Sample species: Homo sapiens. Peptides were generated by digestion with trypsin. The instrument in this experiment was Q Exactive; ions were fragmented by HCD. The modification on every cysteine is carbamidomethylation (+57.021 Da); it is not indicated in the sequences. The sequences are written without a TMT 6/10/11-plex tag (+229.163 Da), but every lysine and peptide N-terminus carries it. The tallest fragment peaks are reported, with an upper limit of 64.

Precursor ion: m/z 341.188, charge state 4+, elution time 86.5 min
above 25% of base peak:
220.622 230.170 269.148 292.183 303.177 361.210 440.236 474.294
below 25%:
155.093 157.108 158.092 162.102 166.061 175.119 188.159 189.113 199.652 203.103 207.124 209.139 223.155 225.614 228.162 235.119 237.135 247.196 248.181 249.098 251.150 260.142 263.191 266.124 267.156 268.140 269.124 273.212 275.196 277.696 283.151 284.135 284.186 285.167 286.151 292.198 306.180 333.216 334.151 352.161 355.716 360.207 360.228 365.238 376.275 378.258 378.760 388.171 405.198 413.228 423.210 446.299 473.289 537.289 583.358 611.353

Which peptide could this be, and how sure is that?
MLHVDPHQR (prob. 99%)

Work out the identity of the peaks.
157.108 [y1-H2O], 158.092 [y1-NH3], 175.119 [y1], 207.124 [int. PH-CO], 209.139 [int. HV-CO], 220.622 [y3(2+)], 223.155 [int. LH-CO], 230.170 [intact tag], 235.119 [int. PH], 237.135 [int. HV], 251.150 [int. LH], 266.124 [int. HQ], 269.148 [y4(2+)], 285.167 [y2-H2O], 286.151 [y2-NH3], 303.177 [y2], 306.180 [b3(2+)], 333.216 [a1], 352.161 [int. HVD], 355.716 [b4(2+)], 361.210 [b1], 413.228 [b5(2+)], 423.210 [y3-NH3], 440.236 [y3], 446.299 [a2], 474.294 [b2], 537.289 [y4], 583.358 [a3], 611.353 [b3]

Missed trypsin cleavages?
There are none.

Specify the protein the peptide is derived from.
Ribosomal protein S6 kinase alpha-1 (RPS6KA1, Q15418), residues 655 to 663; the same sequence is also encoded elsewhere (other genes: 2).